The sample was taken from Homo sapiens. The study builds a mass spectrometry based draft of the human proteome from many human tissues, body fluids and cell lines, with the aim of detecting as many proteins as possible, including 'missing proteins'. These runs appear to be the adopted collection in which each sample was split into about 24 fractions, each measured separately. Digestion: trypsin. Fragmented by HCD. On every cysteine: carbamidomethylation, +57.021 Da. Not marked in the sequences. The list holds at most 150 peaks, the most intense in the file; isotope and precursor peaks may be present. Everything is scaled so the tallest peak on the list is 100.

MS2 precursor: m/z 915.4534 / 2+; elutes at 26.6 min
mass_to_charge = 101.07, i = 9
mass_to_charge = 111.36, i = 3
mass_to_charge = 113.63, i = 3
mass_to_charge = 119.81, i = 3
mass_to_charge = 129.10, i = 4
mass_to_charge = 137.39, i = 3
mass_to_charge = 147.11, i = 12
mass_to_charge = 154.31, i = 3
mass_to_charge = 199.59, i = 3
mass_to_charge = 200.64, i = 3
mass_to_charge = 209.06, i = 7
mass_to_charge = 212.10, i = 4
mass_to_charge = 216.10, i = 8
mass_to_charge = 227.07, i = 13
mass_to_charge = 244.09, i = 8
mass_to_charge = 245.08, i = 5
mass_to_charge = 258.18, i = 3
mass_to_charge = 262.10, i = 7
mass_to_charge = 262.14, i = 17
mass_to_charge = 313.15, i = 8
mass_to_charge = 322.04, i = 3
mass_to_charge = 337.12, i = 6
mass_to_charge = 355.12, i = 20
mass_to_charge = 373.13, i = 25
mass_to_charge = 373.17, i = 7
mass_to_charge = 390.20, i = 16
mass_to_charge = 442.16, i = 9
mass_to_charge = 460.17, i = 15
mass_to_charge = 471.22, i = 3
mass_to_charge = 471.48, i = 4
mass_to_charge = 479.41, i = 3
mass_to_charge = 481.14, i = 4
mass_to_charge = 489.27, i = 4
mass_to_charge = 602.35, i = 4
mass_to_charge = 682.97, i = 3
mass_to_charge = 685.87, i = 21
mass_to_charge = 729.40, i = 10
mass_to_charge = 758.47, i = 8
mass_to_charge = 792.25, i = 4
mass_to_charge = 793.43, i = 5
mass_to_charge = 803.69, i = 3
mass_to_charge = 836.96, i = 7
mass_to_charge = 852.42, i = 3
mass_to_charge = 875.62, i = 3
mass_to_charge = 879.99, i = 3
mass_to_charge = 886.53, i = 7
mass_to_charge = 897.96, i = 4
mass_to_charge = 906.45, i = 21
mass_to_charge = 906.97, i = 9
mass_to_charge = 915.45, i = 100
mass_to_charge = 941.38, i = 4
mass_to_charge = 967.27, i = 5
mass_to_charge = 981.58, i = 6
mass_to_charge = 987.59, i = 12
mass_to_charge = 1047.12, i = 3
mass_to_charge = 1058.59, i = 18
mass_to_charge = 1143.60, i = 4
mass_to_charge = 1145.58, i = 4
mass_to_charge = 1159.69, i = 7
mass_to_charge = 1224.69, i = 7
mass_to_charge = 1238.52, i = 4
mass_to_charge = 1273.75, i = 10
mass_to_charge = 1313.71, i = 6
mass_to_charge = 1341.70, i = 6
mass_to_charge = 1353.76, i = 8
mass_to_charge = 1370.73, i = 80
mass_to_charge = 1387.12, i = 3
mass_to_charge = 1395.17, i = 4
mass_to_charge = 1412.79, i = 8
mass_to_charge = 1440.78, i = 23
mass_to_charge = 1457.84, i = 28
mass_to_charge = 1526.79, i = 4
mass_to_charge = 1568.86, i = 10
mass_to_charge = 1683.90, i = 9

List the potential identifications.
[+42.0106]-DSQSPNTATQRIVQDK - firm, 99%

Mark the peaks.
101.07 (imm Q), 129.10 (y1-H2O), 147.11 (y1), 212.10 (internal PN), 216.10 (internal SQ), 227.07 (b2-H2O), 244.09 (internal QD), 245.08 (b2), 262.14 (y2), 313.15 (internal QSP), 355.12 (b3-H2O), 373.13 (b3), 373.17 (y3-NH3), 390.20 (y3), 442.16 (b4-H2O), 460.17 (b4), 489.27 (y4), 602.35 (y5), 685.87 (y12++), 729.40 (y13++), 793.43 (y14++), 886.53 (y7), 906.45 (precursor-H2O++), 915.45 (precursor++), 1058.59 (y9), 1370.73 (y12)

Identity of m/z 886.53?
It is y7 at m/z 886.53: the last 7 residues (QRIVQDK), charge 1+.

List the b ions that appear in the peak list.
b2, b3 and b4.